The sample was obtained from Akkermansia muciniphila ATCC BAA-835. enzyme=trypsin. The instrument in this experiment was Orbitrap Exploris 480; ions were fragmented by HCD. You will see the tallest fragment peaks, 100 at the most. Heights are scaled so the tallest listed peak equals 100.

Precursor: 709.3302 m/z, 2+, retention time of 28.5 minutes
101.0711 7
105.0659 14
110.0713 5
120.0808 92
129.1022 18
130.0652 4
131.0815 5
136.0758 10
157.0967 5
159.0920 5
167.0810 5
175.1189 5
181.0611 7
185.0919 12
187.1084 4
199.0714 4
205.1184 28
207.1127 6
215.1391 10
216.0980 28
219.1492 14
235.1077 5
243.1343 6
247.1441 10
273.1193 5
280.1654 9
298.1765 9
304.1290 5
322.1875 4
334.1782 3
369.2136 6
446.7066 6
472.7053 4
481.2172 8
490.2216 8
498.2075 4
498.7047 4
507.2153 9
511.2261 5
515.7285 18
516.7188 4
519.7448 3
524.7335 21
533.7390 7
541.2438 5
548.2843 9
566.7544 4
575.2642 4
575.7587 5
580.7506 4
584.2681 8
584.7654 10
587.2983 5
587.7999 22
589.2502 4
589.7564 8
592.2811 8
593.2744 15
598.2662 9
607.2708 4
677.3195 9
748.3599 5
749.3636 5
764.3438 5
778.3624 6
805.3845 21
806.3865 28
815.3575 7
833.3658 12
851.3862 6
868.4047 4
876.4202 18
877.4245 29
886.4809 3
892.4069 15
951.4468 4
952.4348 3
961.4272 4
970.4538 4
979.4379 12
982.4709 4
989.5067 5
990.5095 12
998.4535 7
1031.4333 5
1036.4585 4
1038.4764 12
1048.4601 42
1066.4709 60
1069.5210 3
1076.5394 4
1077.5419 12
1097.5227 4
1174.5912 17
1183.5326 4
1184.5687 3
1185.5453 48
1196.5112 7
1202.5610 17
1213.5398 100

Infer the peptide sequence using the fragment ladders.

With a charge of 2+, the precursor at m/z 709.3302 amounts to 1416.646 Da as a neutral molecule.

y series from the C-terminal end, starting value H2O + H+ (19.018):
y2 205.1184: +186.1006 = a gap that may be S + V (this step gives no order)
y(n) 982.4709: +777.3525 = residues left unassigned
y(n) 1202.5610: +220.0901 = a gap that may be G + Y (this step gives no order)
Final y -> MH+: 215.09 = a gap that may be N + T, or Q + S (this step gives no order)

Here is the b series, read from the N-terminus and starting from a proton (1.007):
b2 216.0980: +215.0907 = a gap that may be N + T, or Q + S (this step gives no order)
b3 273.1193: +57.0213 = G
b5 592.2811: +319.1618 = a gap that may be R + Y (this step gives no order)
b6 778.3624: +186.0813 = W
b7 892.4069: +114.0445 = N
b8 979.4379: +87.0310 = S
b9 1066.4709: +87.0330 = S
b10 1213.5398: +147.0689 = F
Mass difference, last b ion to MH+ minus H2O: 186.10 = a gap that may be S + V (this step gives no order)

Across the two ladders, b 273.1193 to the complement of y 982.4709: 163.07 = Y
Across the two ladders, b 592.2811 to the complement of y 982.4709: 156.09 = R

Putting the steps together: (215.0907 Da)GYRWNSSF(186.1006 Da). This is not a full sequence.

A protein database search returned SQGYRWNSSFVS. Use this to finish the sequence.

215.0907 = SQ (calculated 215.091)
186.1006 = VS (calculated 186.100)
Whole peptide: calculated 1416.642 Da, measured 1416.646.

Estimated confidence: 99%
Fragment annotation: 1213.5398 [b10] | 120.0808 [imm F] | 1066.4709 [b9] | 1185.5453 [a10] | 1048.4601 [b9-H2O] | 205.1184 [y2] | 216.0980 [b2] | 524.7335 [b9-H2O^2+] | 1202.5610 [y10] | 593.2744 [y10-NH3^2+] | 892.4069 [b7] | 219.1492 [internal FV-CO] | 979.4379 [b8] | 1038.4764 [a9] | 136.0758 [imm Y] | 247.1441 [internal FV] | 598.2662 [b10-H2O^2+] | 490.2216 [b8^2+] | 481.2172 [b8-H2O^2+] | 592.2811 [b5] | 533.7390 [b9^2+] | 1196.5112 [b10-NH3] | 101.0711 [imm Q] | 778.3624 [b6] | 207.1127 [internal SF-CO] | 446.7066 [b7^2+] | 235.1077 [internal SF] | 159.0920 [imm W] | 273.1193 [b3] | 951.4468 [a8] | 961.4272 [b8-H2O] | 607.2708 [b10^2+] | 187.1084 [y2-H2O] | 199.0714 [b2-NH3] | 982.4709 [y8] | 334.1782 [y3-H2O]